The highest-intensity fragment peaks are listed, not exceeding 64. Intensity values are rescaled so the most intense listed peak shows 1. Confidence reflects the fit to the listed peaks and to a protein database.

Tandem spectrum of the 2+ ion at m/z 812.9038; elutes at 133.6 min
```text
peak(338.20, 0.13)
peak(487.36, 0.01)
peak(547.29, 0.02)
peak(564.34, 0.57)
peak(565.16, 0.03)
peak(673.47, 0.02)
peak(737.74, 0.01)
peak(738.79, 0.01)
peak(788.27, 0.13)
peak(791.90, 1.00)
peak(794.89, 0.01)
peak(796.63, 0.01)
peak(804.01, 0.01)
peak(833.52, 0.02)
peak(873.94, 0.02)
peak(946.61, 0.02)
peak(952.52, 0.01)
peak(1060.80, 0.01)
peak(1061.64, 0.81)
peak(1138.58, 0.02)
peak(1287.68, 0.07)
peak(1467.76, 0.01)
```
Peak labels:
338.20	y2
564.34	y4
487.36	b3
673.47	b4
833.52	b5
946.61	b6
1061.64	b7
1287.68	b9
547.29	y4-NH3
565.16	y4 isotope
Proposed peptide: (tmt)-GSLWC(cam)IDPEYR, 99%
Modifications: a TMT 6/10/11-plex tag on the N-terminus and carbamidomethylation on C5
Calculated mass: 1623.7918 Da
Precursor error: +0.8 ppm
Explained intensity: 58%
Cleavages seen: 6 of 10
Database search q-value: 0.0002
From protein: Forkhead box protein N3 (FOXN3, O00409)
Position in protein: 186-196
Measured neutral mass: 1623.793 Da
Order not shown by the fragments: G1-L3, P8-E9, Y10-R11

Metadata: Species of origin: Homo sapiens. The sample: run type: fraction series; strain: Jurkat; material: cells; health: T-cell acute lymphoblastic leukemia cell line; time: 4 hours; tmt channels: vehicle (DMSO) x3, ALV1 1 µM, ALV2 1 µM; fraction: 24. Enzyme: trypsin. MS/MS on Orbitrap Fusion Lumos, fragmentation by CID. Expect fragment mass errors of up to 0.5 m/z.